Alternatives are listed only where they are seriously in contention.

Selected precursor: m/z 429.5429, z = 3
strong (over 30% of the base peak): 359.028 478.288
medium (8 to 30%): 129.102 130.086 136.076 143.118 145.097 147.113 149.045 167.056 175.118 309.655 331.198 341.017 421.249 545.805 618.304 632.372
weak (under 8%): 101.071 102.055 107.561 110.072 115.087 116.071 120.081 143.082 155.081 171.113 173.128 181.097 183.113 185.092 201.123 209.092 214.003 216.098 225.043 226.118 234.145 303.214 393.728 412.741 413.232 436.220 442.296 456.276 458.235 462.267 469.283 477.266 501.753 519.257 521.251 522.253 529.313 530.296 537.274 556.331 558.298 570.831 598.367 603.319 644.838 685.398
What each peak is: 147.113 (y1 +K), 303.214 (y2 +R), 521.251 (y4 +CD), 618.304 (y5 +P), 309.655 (y5^2+), 226.118 (b2 +QP), 129.102 (y1-H2O), 130.086 (y1-NH3), 522.253 (y9-H2O^2+), 209.092 (b2-NH3), 436.220 (b4-H2O), 101.071 (a1), 102.055 (Imm-E)
Potential peptides:
* QPEVTNPCDRK: confident
PTMs: none
Matched intensity: 21%
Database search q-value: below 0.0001
Species: Mus musculus
Neutral mass: 1285.607 Da
Residues whose order the peaks leave open: Q1-P2, E3-N6, C8-D9

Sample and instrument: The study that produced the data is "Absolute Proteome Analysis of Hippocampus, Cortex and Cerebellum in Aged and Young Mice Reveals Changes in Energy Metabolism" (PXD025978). Organism of origin: Mus musculus. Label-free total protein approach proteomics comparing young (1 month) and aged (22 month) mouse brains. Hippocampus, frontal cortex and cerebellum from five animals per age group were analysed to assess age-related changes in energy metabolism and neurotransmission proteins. The digestion used trypsin. Fragment spectra were generated by HCD and measured on Q Exactive HF.